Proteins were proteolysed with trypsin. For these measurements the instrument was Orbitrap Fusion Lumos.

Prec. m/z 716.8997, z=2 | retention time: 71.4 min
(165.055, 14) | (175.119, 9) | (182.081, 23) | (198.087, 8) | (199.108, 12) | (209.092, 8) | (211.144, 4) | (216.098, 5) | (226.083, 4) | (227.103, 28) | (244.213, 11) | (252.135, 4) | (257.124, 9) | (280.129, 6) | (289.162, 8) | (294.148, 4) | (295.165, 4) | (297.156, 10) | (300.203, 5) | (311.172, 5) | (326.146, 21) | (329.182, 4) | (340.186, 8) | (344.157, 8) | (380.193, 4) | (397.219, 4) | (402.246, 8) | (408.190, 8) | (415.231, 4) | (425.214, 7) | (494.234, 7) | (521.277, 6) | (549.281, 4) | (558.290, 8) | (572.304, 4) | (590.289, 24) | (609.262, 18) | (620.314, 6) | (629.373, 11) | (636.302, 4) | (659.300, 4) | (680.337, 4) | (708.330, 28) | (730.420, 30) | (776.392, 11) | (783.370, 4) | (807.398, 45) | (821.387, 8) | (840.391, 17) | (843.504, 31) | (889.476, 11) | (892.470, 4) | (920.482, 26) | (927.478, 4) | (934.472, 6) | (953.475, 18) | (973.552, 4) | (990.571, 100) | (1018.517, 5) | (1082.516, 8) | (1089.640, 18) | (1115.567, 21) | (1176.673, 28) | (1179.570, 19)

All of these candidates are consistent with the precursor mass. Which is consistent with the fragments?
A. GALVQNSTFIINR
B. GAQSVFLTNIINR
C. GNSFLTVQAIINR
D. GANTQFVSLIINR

B fits best. The matched b and y ions number 3 for A, 12 for B, 4 for C and 5 for D.

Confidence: almost certain
Peak annotations: 175.119 (y1) | 257.124 (b3) | 289.162 (y2) | 311.172 (LTN-H2O internal) | 326.146 (b4-H2O) | 329.182 (LTN internal) | 344.157 (b4) | 402.246 (y3) | 425.214 (b5-H2O) | 590.289 (b6) | 629.373 (y5) | 730.420 (y6) | 843.504 (y7) | 973.552 (y8-NH3) | 990.571 (y8) | 1089.640 (y9) | 1176.673 (y10)